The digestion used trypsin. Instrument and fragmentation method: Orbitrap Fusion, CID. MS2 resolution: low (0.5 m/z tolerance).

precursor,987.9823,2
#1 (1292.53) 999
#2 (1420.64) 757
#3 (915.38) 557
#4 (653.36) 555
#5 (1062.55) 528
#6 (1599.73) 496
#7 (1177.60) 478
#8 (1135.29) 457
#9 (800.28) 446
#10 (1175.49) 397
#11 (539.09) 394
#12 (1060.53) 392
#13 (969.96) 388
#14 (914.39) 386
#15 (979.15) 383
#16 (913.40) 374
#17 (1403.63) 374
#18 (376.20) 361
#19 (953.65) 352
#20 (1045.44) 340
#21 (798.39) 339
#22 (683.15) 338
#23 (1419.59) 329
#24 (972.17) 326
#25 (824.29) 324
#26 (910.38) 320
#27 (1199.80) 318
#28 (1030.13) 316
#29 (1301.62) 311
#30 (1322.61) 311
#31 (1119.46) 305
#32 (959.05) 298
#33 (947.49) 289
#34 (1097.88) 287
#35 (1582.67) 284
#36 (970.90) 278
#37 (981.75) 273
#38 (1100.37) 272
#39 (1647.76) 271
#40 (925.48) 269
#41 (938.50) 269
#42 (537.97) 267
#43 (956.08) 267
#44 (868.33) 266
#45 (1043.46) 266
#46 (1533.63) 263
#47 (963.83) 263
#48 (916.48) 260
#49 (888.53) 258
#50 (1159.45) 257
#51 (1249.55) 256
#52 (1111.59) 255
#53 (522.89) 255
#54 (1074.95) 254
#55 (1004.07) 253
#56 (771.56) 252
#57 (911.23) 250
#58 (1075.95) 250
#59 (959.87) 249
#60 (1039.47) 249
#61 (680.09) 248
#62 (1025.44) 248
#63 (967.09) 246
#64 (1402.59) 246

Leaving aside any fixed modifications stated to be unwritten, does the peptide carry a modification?
Yes. Modification entry: a TMT 6/10/11-plex tag on K14.

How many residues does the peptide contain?
The peptide is 14 residues long.

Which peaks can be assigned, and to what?
376.20 is y1 | 539.09 is y2 | 653.36 is y3 | 800.28 is y4 | 915.38 is y5 | 1062.55 is y6 | 1177.60 is y7 | 1292.53 is y8 | 1420.64 is y9 | 1533.63 is y10 | 1647.76 is y11 | 824.29 is y11++ | 938.50 is y13++ | 683.15 is b6 | 798.39 is b7 | 913.40 is b8 | 1060.53 is b9 | 1175.49 is b10 | 1322.61 is b11 | 1599.73 is b13 | 1159.45 is y7-H2O | 1402.59 is y9-H2O | 1043.46 is b9-NH3 | 1582.67 is b13-NH3 | 979.15 is parent-H2O++ | 916.48 is y5 isotope

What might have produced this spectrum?
  VVENLQDDFDFNYK(+229.16) (confidence 99%)

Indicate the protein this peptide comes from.
Signal transducer and activator of transcription 3 (STAT3, P40763), residues 164 to 177.

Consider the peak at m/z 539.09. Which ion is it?
The signal at m/z 539.09 corresponds to y2, namely the last 2 residues (YK), charge 1+.

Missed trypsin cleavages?
No missed cleavages.

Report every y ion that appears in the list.
y1, y2, y3, y4, y5, y6, y7, y8, y9, y10, y11 and y13.